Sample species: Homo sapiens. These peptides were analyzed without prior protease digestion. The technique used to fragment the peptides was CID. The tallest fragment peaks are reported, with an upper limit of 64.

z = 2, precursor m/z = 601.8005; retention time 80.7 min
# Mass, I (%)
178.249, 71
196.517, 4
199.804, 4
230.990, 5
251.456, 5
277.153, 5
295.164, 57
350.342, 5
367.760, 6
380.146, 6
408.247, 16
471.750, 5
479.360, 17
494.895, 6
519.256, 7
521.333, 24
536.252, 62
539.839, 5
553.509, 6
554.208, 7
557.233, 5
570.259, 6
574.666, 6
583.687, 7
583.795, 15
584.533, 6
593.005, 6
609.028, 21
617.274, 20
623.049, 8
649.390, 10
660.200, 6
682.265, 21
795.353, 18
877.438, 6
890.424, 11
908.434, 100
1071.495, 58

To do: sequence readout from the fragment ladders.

Precursor m/z = 601.8005, charge = 2+, neutral mass = 1201.586 Da.

From a start of water plus a proton (19.018), the y ions read from the C-terminal end:
y2 295.164: +276.146 = a gap that could be L/I + Y
y3 408.247: +113.083 = L/I
y4 521.333: +113.086 = L/I
y5 649.390: +128.057 = Q
What is left from the last y ion to MH+: 553.20 = a gap (residues unknown)

The b-ion series, read from the N-terminus, with a start of 1.007 (one proton):
b? 380.146: +379.139 = a gap (residues unknown)
b? 554.208: +174.062 = a gap that could be A + C, or S + S
b? 682.265: +128.057 = Q
b? 795.353: +113.088 = L/I
b? 908.434: +113.081 = L/I
b? 1071.495: +163.061 = Y
MH+ less water exceeds the last b ion by 113.09, corresponding to L/I

The steps fix [379.139][174.062]QLLYL, where a mass stands for residues that they leave open. Read L as L or I.

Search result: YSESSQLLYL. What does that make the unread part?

- YSE: calculated 379.138, observed 379.139
- SS: calculated 174.064, observed 174.062
Peptide mass: 1201.587 Da (calculated).

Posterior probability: 99%
Peak identities:
- 295.164: y2
- 408.247: y3
- 521.333: y4
- 649.390: y5
- 380.146: b3
- 554.208: b5
- 682.265: b6
- 795.353: b7
- 908.434: b8
- 1071.495: b9
- 277.153: y2-H2O
- 890.424: b8-H2O